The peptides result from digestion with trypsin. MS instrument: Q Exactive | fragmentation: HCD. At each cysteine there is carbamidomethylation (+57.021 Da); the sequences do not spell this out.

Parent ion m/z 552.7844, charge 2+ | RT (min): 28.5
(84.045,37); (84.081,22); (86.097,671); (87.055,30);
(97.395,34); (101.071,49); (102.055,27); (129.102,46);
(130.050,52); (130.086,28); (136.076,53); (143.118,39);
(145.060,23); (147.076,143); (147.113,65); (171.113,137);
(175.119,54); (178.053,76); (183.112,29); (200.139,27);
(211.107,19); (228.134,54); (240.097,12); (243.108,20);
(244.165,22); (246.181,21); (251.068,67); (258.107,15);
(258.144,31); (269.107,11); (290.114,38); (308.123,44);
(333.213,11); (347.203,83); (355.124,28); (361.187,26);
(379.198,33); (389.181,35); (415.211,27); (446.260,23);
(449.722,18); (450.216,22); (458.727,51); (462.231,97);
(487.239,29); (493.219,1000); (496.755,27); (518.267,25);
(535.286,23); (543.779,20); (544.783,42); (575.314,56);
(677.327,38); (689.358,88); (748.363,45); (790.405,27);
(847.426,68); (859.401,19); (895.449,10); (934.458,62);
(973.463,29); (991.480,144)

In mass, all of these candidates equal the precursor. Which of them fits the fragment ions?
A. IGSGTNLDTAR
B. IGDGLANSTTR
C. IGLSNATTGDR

It's A: IGSGTNLDTAR. Totals of matched b and y ions: 11 for A, 4 for B and 4 for C.

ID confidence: firm
Assigned peaks:
  86.097 imm(L/I)
  991.480 y10
  171.113 b2
  462.231 y4
  689.358 y6
  347.203 y3
  847.426 y8
  934.458 y9
  575.314 y5
  228.134 int(NL)
  175.119 y1
  458.727 y9-H2O^2+
  143.118 a2
  258.144 b3
  87.055 imm(N)
  973.463 y10-H2O
  487.239 y10-H2O^2+
  790.405 y7
  415.211 y8-H2O^2+
  200.139 int(NL-CO)
  145.060 int(GS)
  543.779 parent-H2O^2+